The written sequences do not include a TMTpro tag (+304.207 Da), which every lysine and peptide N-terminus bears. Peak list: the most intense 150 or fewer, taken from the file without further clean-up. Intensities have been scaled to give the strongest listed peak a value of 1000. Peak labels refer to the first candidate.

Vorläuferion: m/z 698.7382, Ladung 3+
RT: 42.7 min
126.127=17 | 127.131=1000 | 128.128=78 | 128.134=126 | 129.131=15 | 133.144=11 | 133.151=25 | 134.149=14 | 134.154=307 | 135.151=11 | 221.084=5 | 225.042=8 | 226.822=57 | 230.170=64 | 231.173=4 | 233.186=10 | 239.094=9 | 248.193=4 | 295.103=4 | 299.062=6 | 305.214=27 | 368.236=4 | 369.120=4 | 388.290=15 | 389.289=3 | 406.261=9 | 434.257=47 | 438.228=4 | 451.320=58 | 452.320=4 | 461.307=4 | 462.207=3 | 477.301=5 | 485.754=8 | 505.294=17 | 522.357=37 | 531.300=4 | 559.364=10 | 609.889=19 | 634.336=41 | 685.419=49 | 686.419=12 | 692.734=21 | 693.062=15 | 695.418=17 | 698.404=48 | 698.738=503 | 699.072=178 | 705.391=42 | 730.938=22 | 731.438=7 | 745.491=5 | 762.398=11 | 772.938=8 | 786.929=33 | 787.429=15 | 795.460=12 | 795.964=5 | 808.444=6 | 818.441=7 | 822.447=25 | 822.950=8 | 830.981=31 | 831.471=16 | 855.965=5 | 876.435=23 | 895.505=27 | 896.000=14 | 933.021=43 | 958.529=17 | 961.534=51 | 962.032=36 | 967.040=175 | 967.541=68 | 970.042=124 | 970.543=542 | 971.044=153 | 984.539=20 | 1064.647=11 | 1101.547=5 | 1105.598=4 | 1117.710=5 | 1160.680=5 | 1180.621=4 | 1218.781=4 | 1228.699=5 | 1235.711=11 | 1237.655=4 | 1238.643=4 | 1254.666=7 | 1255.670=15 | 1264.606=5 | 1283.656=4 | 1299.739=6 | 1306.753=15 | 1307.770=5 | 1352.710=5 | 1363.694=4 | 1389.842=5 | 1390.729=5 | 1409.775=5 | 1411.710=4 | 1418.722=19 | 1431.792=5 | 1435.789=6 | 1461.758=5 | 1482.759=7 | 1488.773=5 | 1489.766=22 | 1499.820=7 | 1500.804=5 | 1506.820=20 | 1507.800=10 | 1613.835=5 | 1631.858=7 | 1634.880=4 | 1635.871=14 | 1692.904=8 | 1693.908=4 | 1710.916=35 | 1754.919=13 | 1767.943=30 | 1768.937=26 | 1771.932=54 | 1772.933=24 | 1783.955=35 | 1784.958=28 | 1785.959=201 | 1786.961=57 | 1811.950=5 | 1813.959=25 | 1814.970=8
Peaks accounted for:
451.320,y1 +K
522.357,y2 +A
685.419,y3 +Y
559.364,y4^2+ +K
609.889,y5^2+ +T
1389.842,y7 +GN
695.418,y7^2+
730.938,y8^2+ +A
795.460,y9^2+ +E
830.981,y10^2+ +A
434.257,b1 +E
505.294,b2 +A
634.336,b3 +E
762.398,b5 +AG
876.435,b6 +N
1409.775,b8 +TK
705.391,b8^2+
786.929,b9^2+ +Y
822.447,b10^2+ +A
406.261,a1
477.301,a2
692.734,p-H2O^3+
698.738,p^3+
305.214,intact tag
126.127,reporter
127.131,reporter
128.128,reporter
128.134,reporter
129.131,reporter
133.144,reporter
133.151,reporter
134.149,reporter
134.154,reporter
135.151,reporter
452.320,y1 isotope
686.419,y3 isotope
693.062,p-H2O^3+ isotope
699.072,p^3+ isotope
731.438,y8^2+ isotope
787.429,b9^2+ isotope
795.964,y9^2+ isotope
822.950,b10^2+ isotope
Leading candidate: EAEAGNTKYAK (99%)
Mods: only the fixed ones | Chemical formula: C74[13C]21H155N17[15N]6O28 | Calculated mass: 2093.1939 Da | Mass error: -0.5 ppm | Bonds covered: 10 of 10 | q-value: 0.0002 | Order not shown by the fragments: none

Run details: The protein sample was treated with trypsin for digestion. Spectrometer: Orbitrap Fusion Lumos.